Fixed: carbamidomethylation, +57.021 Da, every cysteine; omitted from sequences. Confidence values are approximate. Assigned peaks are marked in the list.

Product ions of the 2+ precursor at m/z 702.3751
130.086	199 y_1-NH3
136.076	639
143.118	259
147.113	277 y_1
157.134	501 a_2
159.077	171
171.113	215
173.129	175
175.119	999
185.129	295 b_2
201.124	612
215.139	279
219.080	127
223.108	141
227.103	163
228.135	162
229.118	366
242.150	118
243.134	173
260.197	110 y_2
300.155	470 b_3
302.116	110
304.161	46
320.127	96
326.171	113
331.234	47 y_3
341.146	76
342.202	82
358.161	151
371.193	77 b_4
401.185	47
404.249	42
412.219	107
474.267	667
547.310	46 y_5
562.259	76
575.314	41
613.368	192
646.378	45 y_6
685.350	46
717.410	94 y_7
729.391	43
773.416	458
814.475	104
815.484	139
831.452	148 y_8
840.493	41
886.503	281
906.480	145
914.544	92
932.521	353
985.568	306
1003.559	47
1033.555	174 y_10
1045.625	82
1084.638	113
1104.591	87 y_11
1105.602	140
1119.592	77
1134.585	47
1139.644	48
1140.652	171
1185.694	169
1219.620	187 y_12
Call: ALDATTNAVTN[+0.9840]ALK
Posterior probability: 98%
Runners-up: none found
Calculated monoisotopic mass: 1402.7304 Da
Matched intensity: 23%
Bond coverage: 10 of 13
Measured neutral mass: 1402.736 Da
Stretches of unproven order: A1-L2, T10-N11

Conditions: Digestion of the proteins employed trypsin. The mass spectrometer was Q Exactive.